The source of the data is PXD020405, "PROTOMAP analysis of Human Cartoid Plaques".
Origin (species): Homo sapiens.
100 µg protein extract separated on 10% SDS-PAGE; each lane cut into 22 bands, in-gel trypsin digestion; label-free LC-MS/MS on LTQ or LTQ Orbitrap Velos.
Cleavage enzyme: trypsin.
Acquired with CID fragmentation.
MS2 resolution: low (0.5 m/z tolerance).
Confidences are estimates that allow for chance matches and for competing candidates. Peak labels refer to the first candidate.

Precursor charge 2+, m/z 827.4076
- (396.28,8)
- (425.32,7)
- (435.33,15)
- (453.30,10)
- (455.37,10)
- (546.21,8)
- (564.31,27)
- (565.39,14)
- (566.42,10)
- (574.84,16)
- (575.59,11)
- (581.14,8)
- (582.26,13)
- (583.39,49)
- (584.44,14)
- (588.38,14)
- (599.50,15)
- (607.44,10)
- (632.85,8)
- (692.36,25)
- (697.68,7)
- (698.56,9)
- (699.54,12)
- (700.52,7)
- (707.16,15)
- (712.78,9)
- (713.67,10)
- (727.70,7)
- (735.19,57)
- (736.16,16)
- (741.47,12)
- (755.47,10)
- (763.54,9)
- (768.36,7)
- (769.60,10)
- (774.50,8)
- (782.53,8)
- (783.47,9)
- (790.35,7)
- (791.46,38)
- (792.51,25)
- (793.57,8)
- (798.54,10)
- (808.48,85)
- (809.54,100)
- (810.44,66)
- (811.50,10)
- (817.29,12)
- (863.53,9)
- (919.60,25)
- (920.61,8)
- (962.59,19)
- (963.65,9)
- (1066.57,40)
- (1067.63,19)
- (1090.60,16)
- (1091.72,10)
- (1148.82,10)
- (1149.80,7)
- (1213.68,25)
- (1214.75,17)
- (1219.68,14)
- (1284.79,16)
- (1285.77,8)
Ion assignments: 1066.57 y8; 791.46 y6; 564.31 y4; 1213.68 y9; 792.51 y6+i; 692.36 y5; 919.60 y7; 1067.63 y8+i; 962.59 b9; 1214.75 y9+i; 1284.79 y10; 1090.60 b10; 435.33 y3; 1219.68 b11; 588.38 b6; 1091.72 b10+i; 607.44 y9(2+); 963.65 b9+i; 763.54 y12(2+); 863.53 b8; 920.61 y7+i; 1285.77 y10+i
Candidate: AGLQAFFQVQEC[Propionamide]NK
Reliability: medium, 70%
Other candidates: none of these (very low, 30%)
Precursor neutral mass: 1652.801 Da